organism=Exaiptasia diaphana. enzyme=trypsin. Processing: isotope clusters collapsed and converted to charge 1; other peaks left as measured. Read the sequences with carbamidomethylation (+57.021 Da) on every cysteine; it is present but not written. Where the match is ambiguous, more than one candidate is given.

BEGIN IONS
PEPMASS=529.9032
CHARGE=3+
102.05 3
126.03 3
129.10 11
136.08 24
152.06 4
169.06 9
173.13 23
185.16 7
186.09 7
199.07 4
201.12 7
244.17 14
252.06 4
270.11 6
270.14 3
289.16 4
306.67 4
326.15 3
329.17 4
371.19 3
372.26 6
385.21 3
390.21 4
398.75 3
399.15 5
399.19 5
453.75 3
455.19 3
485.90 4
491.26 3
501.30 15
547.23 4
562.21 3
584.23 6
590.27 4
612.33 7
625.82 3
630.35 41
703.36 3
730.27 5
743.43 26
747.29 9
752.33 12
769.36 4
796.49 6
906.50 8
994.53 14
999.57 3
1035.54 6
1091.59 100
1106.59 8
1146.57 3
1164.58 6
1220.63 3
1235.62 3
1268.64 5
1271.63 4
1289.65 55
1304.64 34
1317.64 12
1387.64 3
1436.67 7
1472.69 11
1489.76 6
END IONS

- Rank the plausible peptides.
  GQS(ph)AEEYLEEKPK
How sure: high, 99%

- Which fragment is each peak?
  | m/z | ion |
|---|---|
| 102.05 | immonium E |
| 129.10 | y1-H2O |
| 136.08 | immonium Y |
| 169.06 | b2-NH3 |
| 186.09 | b2 |
| 244.17 | y2 |
| 306.67 | y5-H2O²⁺ |
| 326.15 | b4-H3PO4 |
| 372.26 | y3 |
| 453.75 | y7²⁺ |
| 455.19 | b5-H3PO4 |
| 501.30 | y4 |
| 584.23 | b6-H3PO4 |
| 612.33 | y5-H2O |
| 630.35 | y5 |
| 743.43 | y6 |
| 747.29 | b7-H3PO4 |
| 906.50 | y7 |
| 1035.54 | y8 |
| 1146.57 | y9-H2O |
| 1164.58 | y9 |
| 1235.62 | y10 |
| 1304.64 | y11-H3PO4 |

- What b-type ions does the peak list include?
  b2.

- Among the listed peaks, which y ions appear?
  y2, y3, y4, y5, y6, y7, y8, y9 and y10.